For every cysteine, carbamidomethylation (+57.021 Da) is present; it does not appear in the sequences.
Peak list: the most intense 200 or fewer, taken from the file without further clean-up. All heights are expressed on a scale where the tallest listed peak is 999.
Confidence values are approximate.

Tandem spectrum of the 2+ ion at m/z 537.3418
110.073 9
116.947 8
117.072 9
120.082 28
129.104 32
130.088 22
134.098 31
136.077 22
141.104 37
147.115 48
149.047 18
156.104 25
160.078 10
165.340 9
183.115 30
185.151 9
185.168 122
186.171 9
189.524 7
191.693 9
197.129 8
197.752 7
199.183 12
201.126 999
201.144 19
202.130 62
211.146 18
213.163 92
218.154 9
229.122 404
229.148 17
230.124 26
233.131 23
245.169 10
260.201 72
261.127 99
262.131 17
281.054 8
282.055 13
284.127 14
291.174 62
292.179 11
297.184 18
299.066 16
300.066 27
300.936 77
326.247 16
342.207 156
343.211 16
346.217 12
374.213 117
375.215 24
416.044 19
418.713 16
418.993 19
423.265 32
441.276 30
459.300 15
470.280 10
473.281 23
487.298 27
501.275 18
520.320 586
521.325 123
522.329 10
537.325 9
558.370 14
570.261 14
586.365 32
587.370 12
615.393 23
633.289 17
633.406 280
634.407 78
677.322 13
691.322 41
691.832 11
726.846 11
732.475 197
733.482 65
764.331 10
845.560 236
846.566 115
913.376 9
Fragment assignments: 147.115 (y1 +K); 260.201 (y2 +I); 423.265 (y3 +Y); 520.320 (y4 +P); 633.406 (y5 +I); 732.475 (y6 +V); 845.560 (y7 +L); 229.122 (b2 +DI); 342.207 (b3 +L); 441.276 (b4 +V); 129.104 (y1-18); 130.088 (y1-17); 201.126 (a2); 185.168 (internal LV-28); 211.146 (internal IP); 213.163 (internal LV); 233.131 (internal PY-28); 261.127 (internal PY); 326.247 (internal ILV); 374.213 (internal IPY); 473.281 (internal VIPY); 487.298 (internal IPYI); 136.077 (imm. Y); 186.171 (internal LV-28 iso1); 202.130 (a2 iso1); 230.124 (b2 iso1); 262.131 (internal PY iso1); 343.211 (b3 iso1); 375.215 (internal IPY iso1); 521.325 (y4 iso1); 522.329 (y4 iso2); 634.407 (y5 iso1); 733.482 (y6 iso1); 846.566 (y7 iso1)
Ranked matches:
  DILVIPYIK, probability 99%
Elemental formula: C53H88N10O13
Order taken from the database: D1-I2

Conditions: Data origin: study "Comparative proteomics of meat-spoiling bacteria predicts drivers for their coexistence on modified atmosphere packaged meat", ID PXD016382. Recorded for this sample: material: bacterial cells; medium: meat simulation medium; time: exponential growth phase. Protein digestion was performed with trypsin. Spectra from Q Exactive HF-X, fragmentation method HCD.